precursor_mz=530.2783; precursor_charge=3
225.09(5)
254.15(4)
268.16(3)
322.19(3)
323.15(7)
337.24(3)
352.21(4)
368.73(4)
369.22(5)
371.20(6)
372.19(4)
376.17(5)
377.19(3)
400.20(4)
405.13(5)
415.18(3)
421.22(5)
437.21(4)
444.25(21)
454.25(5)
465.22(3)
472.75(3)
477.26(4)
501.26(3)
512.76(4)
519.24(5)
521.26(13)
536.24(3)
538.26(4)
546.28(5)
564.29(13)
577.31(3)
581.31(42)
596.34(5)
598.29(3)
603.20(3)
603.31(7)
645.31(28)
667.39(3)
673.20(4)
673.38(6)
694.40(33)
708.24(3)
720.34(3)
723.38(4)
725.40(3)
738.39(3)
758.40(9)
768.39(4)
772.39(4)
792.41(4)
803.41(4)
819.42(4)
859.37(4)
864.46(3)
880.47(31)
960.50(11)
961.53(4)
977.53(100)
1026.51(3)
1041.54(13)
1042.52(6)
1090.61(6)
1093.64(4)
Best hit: ISAYLPWIHSVM[+15.9949]R
Conf.: 0.99
Not ruled out: n/a
Molecular formula: C74H113N19O18S; Monoisotopic mass: 1587.8232 Da; Precursor error: -6.3 ppm; Explained intensity: 61%; Bonds covered: 6 of 12; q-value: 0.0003; Precursor neutral mass: 1587.813 Da
Annotation:
b3-H2O	254.15
y5 2+	323.15
y3	421.22
y4-CH4SO	444.25
y7 2+	472.75
y8-NH3 2+	512.76
y8 2+	521.26
y5-CH4SO	581.31
y5	645.31
y6-CH4SO	694.40
y12 2+	738.39
y6	758.40
y7-CH4SO	880.47
y8-CH4SO	977.53
y8	1041.54
y9-CH4SO	1090.61

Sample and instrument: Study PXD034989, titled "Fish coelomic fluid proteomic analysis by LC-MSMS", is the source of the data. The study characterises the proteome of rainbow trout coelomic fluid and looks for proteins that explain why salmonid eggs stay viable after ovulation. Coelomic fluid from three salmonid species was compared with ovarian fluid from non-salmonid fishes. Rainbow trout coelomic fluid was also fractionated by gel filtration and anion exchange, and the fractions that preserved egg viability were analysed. Peptides were generated by digestion with trypsin. MS/MS acquired on timsTOF Pro.